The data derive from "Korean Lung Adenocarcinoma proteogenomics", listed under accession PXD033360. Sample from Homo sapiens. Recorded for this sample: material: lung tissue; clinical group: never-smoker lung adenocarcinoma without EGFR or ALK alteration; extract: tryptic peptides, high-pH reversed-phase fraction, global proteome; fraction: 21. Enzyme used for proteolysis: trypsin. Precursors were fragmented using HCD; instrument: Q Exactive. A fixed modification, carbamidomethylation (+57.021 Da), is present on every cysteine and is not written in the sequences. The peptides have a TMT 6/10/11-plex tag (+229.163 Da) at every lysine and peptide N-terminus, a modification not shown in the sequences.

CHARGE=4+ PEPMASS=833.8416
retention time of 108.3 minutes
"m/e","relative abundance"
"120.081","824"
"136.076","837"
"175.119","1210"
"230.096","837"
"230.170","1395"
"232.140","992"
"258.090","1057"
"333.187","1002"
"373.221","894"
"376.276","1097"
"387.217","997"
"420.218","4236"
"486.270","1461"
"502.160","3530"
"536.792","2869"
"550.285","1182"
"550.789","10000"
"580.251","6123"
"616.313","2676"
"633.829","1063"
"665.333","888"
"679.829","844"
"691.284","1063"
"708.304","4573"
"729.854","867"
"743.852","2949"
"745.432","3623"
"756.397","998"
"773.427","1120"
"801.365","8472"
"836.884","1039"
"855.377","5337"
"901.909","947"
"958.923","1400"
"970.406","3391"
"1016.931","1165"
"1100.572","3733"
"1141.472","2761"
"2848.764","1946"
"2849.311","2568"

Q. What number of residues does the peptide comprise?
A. Residues: 26.

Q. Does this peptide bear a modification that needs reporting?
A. No, there is none to report.

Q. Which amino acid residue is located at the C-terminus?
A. Arginine [R].

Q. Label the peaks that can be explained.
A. b7 2+ (550.789), b11 2+ (801.365), y5 (580.251), y7 (855.377), y6 (708.304), y4 (420.218), b7 (1100.572), a4 (745.432), internal PCED (502.160), y8 (970.406), b10 2+ (743.852), y10 (1141.472), b6 2+ (486.270), b14 2+ (958.923), cleaved tag (230.170), y1 (175.119), b4 (773.427), y6-NH3 (691.284), internal PC (258.090), b12 2+ (836.884), y3 (333.187), b4-NH3 (756.397), b4 2+ (387.217), y2 (232.140), internal PC-CO (230.096), imm. F (120.081)

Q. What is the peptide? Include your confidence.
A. RQCVPTEPCEDAEDDCGNDFQCSTGR
ID confidence: 0.99